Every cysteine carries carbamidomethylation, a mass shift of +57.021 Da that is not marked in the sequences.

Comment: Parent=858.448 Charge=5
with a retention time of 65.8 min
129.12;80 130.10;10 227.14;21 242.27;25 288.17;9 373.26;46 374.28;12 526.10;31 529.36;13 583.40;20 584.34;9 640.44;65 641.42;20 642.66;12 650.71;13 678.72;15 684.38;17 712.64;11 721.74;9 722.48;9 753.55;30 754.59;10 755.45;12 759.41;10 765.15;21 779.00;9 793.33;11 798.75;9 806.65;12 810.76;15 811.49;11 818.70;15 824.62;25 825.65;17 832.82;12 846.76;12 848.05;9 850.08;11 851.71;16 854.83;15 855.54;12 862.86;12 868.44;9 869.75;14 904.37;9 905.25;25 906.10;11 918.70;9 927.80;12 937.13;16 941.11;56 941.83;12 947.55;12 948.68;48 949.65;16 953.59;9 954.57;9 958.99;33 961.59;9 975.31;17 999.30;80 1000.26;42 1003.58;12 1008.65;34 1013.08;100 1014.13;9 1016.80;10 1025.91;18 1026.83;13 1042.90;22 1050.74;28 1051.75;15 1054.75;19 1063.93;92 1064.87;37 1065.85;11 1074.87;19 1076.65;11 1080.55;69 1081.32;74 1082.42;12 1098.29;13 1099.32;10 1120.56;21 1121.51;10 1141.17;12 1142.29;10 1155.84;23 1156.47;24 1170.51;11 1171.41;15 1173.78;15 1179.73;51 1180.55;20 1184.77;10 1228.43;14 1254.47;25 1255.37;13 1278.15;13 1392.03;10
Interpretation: LKSEAPLEETGKPKPEVDTLETSATRVDTDPEALGPLPEK (99%)
Modified residues: none
Formula: C186H307N47O68
Calculated monoisotopic mass: 4287.2010 Da
Share of listed intensity explained: 43%
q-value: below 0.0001
From protein: RRM domain-containing protein (TGME49_230160, S8GKG7)
Taxon: Toxoplasma gondii
Precursor neutral mass: 4287.204 Da
Assigned peaks:
y3 373.26
y5 583.40
y6 640.44
y7 753.55
y8 824.62
y9 953.59
y10 1050.74
y10²⁺ 526.10
y16²⁺ 869.75
y17²⁺ 905.25
y18²⁺ 948.68
y19²⁺ 999.30
y20²⁺ 1063.93
y23²⁺ 1228.43
b2 242.27
b5 529.36
b18²⁺ 975.31
b28³⁺ 1008.65
b33³⁺ 1179.73
y1-H2O 129.12
b7-NH3 722.48
b30³⁺ or b10-H2O 1080.55
y3+i 374.28
y5+i 584.34
y6+i 641.42
y7+i 754.59
y8+i 825.65
y10+i 1051.75

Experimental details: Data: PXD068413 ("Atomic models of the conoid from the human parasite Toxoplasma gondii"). The sample originates from Toxoplasma gondii. Proteins were digested with trypsin. Measurements were performed with Orbitrap Eclipse as the instrument. Low-resolution MS/MS; allow 0.5 m/z on fragment masses.